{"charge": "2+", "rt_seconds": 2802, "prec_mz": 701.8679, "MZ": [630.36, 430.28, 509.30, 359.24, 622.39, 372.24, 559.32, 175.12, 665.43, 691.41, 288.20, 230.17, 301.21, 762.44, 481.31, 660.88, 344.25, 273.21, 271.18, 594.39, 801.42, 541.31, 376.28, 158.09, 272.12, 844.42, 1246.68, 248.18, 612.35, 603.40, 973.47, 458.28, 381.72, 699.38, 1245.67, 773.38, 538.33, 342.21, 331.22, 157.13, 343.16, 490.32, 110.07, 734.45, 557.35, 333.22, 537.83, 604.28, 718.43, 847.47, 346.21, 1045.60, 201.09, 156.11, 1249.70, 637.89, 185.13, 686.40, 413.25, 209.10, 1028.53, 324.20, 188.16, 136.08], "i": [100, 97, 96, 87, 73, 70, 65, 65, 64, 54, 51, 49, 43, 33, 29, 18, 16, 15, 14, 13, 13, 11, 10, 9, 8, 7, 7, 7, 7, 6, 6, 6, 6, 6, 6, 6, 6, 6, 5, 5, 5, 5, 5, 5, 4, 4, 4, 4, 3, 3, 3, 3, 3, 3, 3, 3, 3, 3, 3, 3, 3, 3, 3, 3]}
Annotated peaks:
- 175.12: y1 +R
- 288.20: y2 +L
- 359.24: y3 +A
- 430.28: y4 +A
- 559.32: y5 +E
- 630.36: y6 +A
- 301.21: b1 +(+229.16)-A
- 372.24: b2 +A
- 509.30: b3 +H
- 622.39: b4 +L
- 773.38: b5 +C(+47.98)
- 844.42: b6 +A
- 973.47: b7 +E
- 158.09: y1-NH3
- 271.18: y2-NH3
- 342.21: y3-NH3
- 413.25: y4-NH3
- 541.31: y5-H2O
- 612.35: y6-H2O
- 273.21: a1
- 344.25: a2
- 481.31: a3
- 594.39: a4
- 157.13: AL-CO internal
- 185.13: AL internal
- 201.09: AE internal
- 209.10: AH internal
- 272.12: AEA internal
- 343.16: AEAA internal
- 110.07: H immonium
- 230.17: intact tag
Call: (+229.16)-AAHLC(+47.98)AEAALR - highly likely
Modifications: a TMT 6/10/11-plex tag on the N-terminus and trioxidation on C5 | Theoretical neutral mass: 1401.7237 Da | Error: -1.8 ppm | Bond coverage: 10 of 10 | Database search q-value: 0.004 | Observed mass: 1401.721 Da

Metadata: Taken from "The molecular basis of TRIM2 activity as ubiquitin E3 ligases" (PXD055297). Species listed for the study: Homo sapiens and Mus musculus. The study identifies ubiquitination substrates of the E3 ligase TRIM2 with ubiquitin-specific proximity labelling and TMT proteomics in transfected HEK293-T cells, maps TMEM106B ubiquitination sites and interactors, and profiles the full proteome of wild type versus TRIM2/TRIM3 double knockout mouse stem cell-derived neurons. Sample details: method: TMT isobaric labelling, high pH reversed-phase fractionation, nanoLC-MS/MS DDA; fraction: fraction 7. Protease for the digest: trypsin. Ions fragmented via HCD.